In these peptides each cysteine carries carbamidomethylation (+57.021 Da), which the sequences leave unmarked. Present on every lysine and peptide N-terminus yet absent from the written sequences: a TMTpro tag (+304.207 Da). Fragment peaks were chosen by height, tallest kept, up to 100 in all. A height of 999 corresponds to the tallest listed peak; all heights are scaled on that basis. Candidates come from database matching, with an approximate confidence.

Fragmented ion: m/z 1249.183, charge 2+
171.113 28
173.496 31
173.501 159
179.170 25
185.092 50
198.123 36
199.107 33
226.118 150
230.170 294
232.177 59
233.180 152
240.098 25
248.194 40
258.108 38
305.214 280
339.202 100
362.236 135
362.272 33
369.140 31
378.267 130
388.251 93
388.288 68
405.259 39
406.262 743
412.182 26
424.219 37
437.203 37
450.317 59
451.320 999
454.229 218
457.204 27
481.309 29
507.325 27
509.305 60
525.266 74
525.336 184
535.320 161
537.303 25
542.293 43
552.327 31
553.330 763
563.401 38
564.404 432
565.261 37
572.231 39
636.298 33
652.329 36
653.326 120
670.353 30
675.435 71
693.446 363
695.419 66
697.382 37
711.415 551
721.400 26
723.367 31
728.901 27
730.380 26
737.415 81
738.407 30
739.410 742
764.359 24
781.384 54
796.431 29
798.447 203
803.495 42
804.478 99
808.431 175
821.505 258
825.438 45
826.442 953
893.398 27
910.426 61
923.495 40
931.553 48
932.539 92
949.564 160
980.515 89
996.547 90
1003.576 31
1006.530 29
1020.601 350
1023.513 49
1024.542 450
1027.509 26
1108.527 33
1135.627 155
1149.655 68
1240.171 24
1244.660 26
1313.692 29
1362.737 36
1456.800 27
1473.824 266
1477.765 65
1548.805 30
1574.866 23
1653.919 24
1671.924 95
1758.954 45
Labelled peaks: 451.320 y1 +K, 564.404 y2 +I, 693.446 y3 +E, 821.505 y4 +Q, 949.564 y5 +Q, 1020.601 y6 +A, 1135.627 y7 +D, 1473.824 y10 +PQL, 737.415 y10²⁺, 1574.866 y11 +T, 1671.924 y12 +P, 1758.954 y13 +S, 406.262 b1 +T, 553.330 b2 +F, 739.410 b3 +W, 826.442 b4 +S, 923.495 b5 +P, 1024.542 b6 +T, 1362.737 b9 +PQL, 1477.765 b10 +D, 1548.805 b11 +A, 675.435 y3-H2O, 803.495 y4-H2O, 804.478 y4-NH3, 931.553 y5-H2O, 932.539 y5-NH3, 1003.576 y6-NH3, 1456.800 y10-NH3, 728.901 y10-NH3²⁺, 1653.919 y12-H2O, 535.320 b2-H2O, 721.400 b3-H2O, 808.431 b4-H2O, 1006.530 b6-H2O, 378.267 a1, 525.336 a2, 711.415 a3, 798.447 a4, 996.547 a6, 1240.171 prec-H2O²⁺, 171.113 PT-CO internal, 185.092 SP internal, 198.123 PQ-CO internal, 199.107 PT internal, 226.118 PQ internal, 240.098 QE-H2O internal, 258.108 QE internal, 339.202 PQL internal, 424.219 PTPQ internal, 454.229 PQLD internal, 457.204 AQQE internal, 525.266 PQLDA internal, 537.303 PTPQL internal, 652.329 PTPQLD internal, 653.326 PQLDAQ internal, 305.214 whole tag
Proposed peptides:
* TFWSPTPQLDAQQEIK (confidence 0.99)
Matched intensity: 81% | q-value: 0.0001 | Protein match: WD repeat-containing protein 41 (Wdr41, B2RYI7) | Protein positions: 261-276 | Observed mass: 2496.351 Da | Residues the ladder does not order: P7-L9

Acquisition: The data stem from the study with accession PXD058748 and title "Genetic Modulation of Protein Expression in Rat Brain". Species sampled: Rattus norvegicus. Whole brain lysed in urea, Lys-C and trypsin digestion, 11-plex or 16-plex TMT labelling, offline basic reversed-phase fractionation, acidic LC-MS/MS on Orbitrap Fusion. Conditions of this sample: material: whole brain. Digested with trypsin. Spectra were recorded on Orbitrap Fusion using HCD fragmentation.